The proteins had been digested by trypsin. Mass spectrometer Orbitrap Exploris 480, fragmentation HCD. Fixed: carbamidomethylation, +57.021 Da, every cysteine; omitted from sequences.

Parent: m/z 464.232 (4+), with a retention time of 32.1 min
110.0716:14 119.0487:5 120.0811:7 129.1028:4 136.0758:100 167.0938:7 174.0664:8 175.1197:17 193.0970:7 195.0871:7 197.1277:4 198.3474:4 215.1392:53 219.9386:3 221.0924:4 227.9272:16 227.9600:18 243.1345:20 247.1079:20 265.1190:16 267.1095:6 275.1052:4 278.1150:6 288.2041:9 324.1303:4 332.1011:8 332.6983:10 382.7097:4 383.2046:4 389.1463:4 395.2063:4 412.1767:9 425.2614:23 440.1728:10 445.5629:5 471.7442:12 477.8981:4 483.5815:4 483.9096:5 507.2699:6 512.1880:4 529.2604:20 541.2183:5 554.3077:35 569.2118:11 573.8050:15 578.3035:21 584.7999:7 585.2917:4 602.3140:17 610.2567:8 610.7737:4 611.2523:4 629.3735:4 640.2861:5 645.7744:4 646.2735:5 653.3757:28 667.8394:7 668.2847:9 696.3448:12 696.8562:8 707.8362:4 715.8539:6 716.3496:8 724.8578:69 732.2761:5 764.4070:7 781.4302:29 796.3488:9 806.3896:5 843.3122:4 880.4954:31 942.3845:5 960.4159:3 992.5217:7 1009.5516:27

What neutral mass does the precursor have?
1852.899 Da, i.e. (m/z − 1.00728) × 4.

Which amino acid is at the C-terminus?
Arginine (R)

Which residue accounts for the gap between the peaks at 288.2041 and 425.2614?
The interval measures 137.0573 and matches histidine (H), residue mass 137.0589.

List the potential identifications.
LEYGGMGHEVQVEHIR
Probability: 99%

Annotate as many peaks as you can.
110.0716 = imm. H | 136.0758 = imm. Y | 167.0938 = int(GH-CO) | 175.1197 = y(1) | 193.0970 = int(YG-CO) | 195.0871 = int(GH) | 215.1392 = a(2) | 221.0924 = int(YG) | 243.1345 = b(2) | 267.1095 = int(HE) | 278.1150 = int(YGG) | 288.2041 = y(2) | 324.1303 = int(GHE) | 382.7097 = y(6)-NH3++ | 425.2614 = y(3) | 445.5629 = y(11)+++ | 483.5815 = y(13)+++ | 554.3077 = y(4) | 573.8050 = y(9)++ | 602.3140 = y(10)++ | 653.3757 = y(5) | 667.8394 = y(11)++ | 696.3448 = y(12)++ | 715.8539 = y(13)-H2O++ | 716.3496 = y(13)-NH3++ | 724.8578 = y(13)++ | 764.4070 = y(6)-NH3 | 781.4302 = y(6) | 806.3896 = y(14)++ | 880.4954 = y(7) | 992.5217 = y(8)-NH3 | 1009.5516 = y(8)

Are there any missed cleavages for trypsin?
No.